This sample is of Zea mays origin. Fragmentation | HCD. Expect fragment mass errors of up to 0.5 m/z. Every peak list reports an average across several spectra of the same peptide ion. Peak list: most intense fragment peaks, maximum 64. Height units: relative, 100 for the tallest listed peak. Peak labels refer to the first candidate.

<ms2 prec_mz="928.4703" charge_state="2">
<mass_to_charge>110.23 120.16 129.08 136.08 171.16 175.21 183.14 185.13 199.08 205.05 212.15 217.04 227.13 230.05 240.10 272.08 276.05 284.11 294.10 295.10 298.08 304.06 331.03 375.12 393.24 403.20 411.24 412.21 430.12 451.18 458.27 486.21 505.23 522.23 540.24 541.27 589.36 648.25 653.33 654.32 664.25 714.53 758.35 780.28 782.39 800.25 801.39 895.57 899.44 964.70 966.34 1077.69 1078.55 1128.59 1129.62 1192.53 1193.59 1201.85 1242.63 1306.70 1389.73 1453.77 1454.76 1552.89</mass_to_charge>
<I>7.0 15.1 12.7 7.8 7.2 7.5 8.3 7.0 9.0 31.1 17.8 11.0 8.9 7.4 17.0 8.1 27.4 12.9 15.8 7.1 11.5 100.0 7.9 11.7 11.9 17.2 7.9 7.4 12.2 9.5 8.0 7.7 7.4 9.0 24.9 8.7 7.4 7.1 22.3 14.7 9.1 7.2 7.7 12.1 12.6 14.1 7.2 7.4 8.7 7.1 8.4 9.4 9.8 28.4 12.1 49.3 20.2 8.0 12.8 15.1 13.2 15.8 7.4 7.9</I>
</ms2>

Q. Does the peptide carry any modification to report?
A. Yes. Present: oxidation on M1 and oxidation on M15.

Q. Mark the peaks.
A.
294.10 y2 +M(ox)K
393.24 y3 +V
540.24 y4 +F
653.33 y5 +L
782.39 y6 +E
895.57 y7 +L
1192.53 y10 +PEA
1306.70 y11 +N
1453.77 y12 +F
1552.89 y13 +V
205.05 b2 +M(ox)G
304.06 b3 +V
403.20 b4 +V
664.25 b6 +FN
129.08 y1-18
1078.55 y9-17
276.05 a3 or y2-18
375.12 a4 or y3-18
522.23 a5 or y4-18
541.27 y4 iso1
1193.59 y10 iso1
1454.76 y12 iso1

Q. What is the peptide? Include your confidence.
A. M(ox)GVVFNPEALELFVM(ox)K
Est. probability: 99%

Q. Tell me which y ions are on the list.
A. y2, y3, y4, y5, y6, y7, y10, y11, y12 and y13.

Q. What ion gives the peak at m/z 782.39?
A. The ion y6 gives the peak at m/z 782.39; it corresponds to the last 6 residues (ELFVMK), charge 1+.

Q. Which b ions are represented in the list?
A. b2, b3, b4 and b6.